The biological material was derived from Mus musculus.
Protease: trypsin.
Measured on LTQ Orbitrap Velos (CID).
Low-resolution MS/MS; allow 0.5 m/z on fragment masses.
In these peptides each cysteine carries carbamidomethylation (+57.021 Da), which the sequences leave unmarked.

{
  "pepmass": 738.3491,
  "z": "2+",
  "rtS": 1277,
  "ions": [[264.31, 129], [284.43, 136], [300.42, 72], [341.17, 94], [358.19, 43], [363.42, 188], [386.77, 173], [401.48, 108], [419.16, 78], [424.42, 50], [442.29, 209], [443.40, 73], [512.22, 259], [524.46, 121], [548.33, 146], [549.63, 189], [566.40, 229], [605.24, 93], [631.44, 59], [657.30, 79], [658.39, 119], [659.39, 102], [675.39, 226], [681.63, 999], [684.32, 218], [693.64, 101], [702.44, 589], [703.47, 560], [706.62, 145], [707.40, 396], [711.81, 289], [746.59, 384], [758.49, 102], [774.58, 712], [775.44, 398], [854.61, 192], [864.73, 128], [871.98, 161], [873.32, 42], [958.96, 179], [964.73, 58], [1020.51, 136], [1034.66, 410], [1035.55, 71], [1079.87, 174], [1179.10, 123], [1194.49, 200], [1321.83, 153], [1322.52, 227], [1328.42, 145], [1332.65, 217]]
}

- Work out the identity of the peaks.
  284.43 = y2 +EK[Label:13C(6)15N(2)]; 341.17 = y3 +G; 442.29 = y4 +T; 605.24 = y5 +Y; 702.44 = y6 +P; 401.48 = y7++ +V; 964.73 = y8 +Y; 1079.87 = y9 +D; 1194.49 = y10 +D; 512.22 = b4; 675.39 = b5 +Y; 774.58 = b6 +V; 1034.66 = b8 +PY; 1321.83 = b11 +TGE; 424.42 = y4-H2O; 264.31 = b2-H2O; 657.30 = b5-H2O; 658.39 = b5-NH3; 854.61 = b7-NH3; 443.40 = y4 isotope; 775.44 = b6 isotope; 1035.55 = b8 isotope

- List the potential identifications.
  DR[Label:13C(6)15N(4)]DDYVPYTGEK[Label:13C(6)15N(2)]
Certainty: 99%
Not ruled out: nothing close

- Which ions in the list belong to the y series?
  y2, y3, y4, y5, y6, y7, y8, y9 and y10.

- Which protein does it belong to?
  Tropomodulin-3 (Tmod3, Q9JHJ0), residues 82 to 93.

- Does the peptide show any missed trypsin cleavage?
  The peptide contains none.

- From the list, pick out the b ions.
  b4, b5, b6, b8 and b11.